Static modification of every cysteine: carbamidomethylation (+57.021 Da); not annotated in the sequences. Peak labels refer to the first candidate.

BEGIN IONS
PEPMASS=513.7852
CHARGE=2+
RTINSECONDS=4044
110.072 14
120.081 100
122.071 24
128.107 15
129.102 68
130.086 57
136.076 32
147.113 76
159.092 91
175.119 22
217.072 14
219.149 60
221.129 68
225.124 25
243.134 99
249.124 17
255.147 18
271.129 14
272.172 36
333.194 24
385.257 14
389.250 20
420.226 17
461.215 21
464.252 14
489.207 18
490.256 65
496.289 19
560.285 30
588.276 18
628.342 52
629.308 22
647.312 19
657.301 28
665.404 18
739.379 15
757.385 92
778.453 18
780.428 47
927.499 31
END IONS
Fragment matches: 147.113 = y1+ | 389.250 = y3+ | 665.404 = y5+ | 780.428 = y6+ | 927.499 = y7+ | 464.252 = y7++ | 129.102 = y1-H2O+ | 130.086 = y1-NH3+ | 219.149 = a2+ | 120.081 = Imm-F | 136.076 = Imm-Y
Best match: VFDYINKK
Confidence: confident
Competing matches: -
PTMs: none
Formula: C49H75N11O13
Calculated monoisotopic mass: 1025.5546 Da
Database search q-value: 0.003
Protein: Peptidase M20 dimerisation domain-containing protein (A0A8R2APB7)
Residues: 409-416
Species: Bombyx mori
Precursor neutral mass: 1025.556 Da
Order taken from the database: Y4-I5, N6-K7

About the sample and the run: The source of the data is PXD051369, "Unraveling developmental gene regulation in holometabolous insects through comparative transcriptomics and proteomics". The sample material stems from Bombyx mori. Sample conditions: material: whole animal; time: pupa, day 3 post-pupation; stage: pupa. The protease here was trypsin. Mass spectrometer Orbitrap Exploris 480, fragmentation HCD.